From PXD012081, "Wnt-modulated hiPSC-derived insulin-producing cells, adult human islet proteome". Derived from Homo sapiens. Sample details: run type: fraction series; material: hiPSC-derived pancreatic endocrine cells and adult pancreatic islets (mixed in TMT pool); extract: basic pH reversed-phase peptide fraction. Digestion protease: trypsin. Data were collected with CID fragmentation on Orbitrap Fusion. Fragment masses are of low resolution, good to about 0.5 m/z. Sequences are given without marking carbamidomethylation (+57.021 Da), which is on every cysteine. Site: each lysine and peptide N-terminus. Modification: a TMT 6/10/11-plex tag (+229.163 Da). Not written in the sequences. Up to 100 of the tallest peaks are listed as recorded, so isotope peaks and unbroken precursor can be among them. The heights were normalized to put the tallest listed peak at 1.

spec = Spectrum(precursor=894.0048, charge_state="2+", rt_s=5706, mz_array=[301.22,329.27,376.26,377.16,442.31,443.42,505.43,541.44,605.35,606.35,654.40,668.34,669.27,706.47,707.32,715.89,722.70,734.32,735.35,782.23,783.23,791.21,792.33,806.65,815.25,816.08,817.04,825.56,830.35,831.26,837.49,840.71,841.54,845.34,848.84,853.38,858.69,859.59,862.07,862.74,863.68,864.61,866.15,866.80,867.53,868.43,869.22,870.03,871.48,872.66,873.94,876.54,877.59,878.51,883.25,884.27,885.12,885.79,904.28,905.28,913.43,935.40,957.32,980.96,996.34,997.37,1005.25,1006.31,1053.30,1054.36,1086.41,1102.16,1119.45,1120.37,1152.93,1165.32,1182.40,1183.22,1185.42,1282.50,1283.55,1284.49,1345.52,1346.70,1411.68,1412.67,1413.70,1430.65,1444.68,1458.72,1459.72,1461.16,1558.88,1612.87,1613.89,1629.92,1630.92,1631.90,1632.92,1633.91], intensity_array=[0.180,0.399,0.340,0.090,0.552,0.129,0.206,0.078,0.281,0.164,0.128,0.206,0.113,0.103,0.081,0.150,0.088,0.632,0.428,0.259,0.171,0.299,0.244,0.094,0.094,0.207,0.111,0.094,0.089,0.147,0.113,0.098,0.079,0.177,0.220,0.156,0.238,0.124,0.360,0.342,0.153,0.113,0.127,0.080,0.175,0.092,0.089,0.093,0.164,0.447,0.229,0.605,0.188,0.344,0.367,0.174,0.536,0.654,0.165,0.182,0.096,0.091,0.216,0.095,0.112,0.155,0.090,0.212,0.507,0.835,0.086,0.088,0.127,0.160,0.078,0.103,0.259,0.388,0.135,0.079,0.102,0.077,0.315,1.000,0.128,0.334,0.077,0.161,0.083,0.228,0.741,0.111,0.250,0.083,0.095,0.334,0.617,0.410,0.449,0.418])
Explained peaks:
- 376.26: y1
- 505.43: y2
- 668.34: y3
- 782.23: y4
- 883.25: y5
- 996.34: y6
- 1053.30: y7
- 1182.40: y8
- 1345.52: y9
- 1458.72: y10
- 329.27: b1
- 442.31: b2
- 605.35: b3
- 734.32: b4
- 791.21: b5
- 904.28: b6
- 1119.45: b8
- 1282.50: b9
- 1411.68: b10
- 301.22: a1
- 885.12: precursor-H2O^2
- 885.79: precursor-NH3^2
- 377.16: y1 isotope
- 443.42: b2 isotope
- 669.27: y3 isotope
- 884.27: y5 isotope
Proposed peptides:
- VIYEGLTNYEK (0.99)
PTMs: only the fixed ones | Chemical formula: C77[13C]8H133N15[15N]2O24 | Calculated monoisotopic mass: 1785.9918 Da | Precursor error: +1.8 ppm | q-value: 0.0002 | Neutral mass: 1785.995 Da